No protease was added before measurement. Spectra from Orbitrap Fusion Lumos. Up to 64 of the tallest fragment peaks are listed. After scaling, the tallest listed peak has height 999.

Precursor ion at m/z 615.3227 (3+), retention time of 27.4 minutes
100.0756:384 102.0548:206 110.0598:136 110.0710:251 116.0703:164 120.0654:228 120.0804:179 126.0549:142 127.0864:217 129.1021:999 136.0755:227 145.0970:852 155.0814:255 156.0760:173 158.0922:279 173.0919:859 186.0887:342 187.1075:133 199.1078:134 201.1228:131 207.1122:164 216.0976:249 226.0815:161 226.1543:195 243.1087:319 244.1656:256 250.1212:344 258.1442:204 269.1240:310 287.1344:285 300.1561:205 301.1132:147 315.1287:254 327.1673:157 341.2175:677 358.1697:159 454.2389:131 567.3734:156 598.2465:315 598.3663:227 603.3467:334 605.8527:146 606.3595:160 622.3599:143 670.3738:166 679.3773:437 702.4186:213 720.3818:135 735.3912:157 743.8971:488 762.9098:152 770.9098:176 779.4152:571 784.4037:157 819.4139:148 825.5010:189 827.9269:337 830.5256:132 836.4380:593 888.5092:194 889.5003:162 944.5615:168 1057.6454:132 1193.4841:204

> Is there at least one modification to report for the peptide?
No, there is none to report.

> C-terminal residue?
That is threonine (T).

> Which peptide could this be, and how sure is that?
1. ATNAENGELNKVKNQLT (99%)

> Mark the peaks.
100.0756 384 unassigned
102.0548 206 y(1)-H2O
110.0598 136 unassigned
110.0710 251 unassigned
116.0703 164 unassigned
120.0654 228 y(1)
120.0804 179 unassigned
126.0549 142 unassigned
127.0864 217 unassigned
129.1021 999 unassigned
136.0755 227 unassigned
145.0970 852 a(2)
155.0814 255 b(2)-H2O
156.0760 173 unassigned
158.0922 279 internal NA-CO
173.0919 859 b(2)
186.0887 342 internal NA
187.1075 133 unassigned
199.1078 134 unassigned
201.1228 131 unassigned
207.1122 164 unassigned
216.0976 249 internal TN
226.0815 161 unassigned
226.1543 195 unassigned
243.1087 319 internal NQ
244.1656 256 unassigned
250.1212 344 unassigned
258.1442 204 unassigned
269.1240 310 b(3)-H2O
287.1344 285 b(3)
300.1561 205 internal GEL
301.1132 147 internal ENG
315.1287 254 internal NAE
327.1673 157 unassigned
341.2175 677 unassigned
358.1697 159 b(4)
454.2389 131 unassigned
567.3734 156 unassigned
598.2465 315 unassigned
598.3663 227 unassigned
603.3467 334 y(5)
605.8527 146 unassigned
606.3595 160 unassigned
622.3599 143 y(11)^2+
670.3738 166 y(12)-H2O^2+
679.3773 437 y(12)^2+
702.4186 213 y(6)
720.3818 135 unassigned
735.3912 157 y(13)-NH3^2+
743.8971 488 y(13)^2+
762.9098 152 unassigned
770.9098 176 y(14)-NH3^2+
779.4152 571 y(14)^2+
784.4037 157 unassigned
819.4139 148 unassigned
825.5010 189 unassigned
827.9269 337 y(15)-NH3^2+
830.5256 132 y(7)
836.4380 593 y(15)^2+
888.5092 194 unassigned
889.5003 162 unassigned
944.5615 168 y(8)
1057.6454 132 y(9)
1193.4841 204 unassigned

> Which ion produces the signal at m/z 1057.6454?
The identity of the m/z 1057.6454 peak is y(9): the last 9 residues (LNKVKNQLT), charge 1+.

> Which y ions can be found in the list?
y1, y5, y6, y7, y8, y9, y11, y12, y13, y14 and y15.

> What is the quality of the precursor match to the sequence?
A theoretical m/z of 615.3218 puts the error at +1.5 ppm.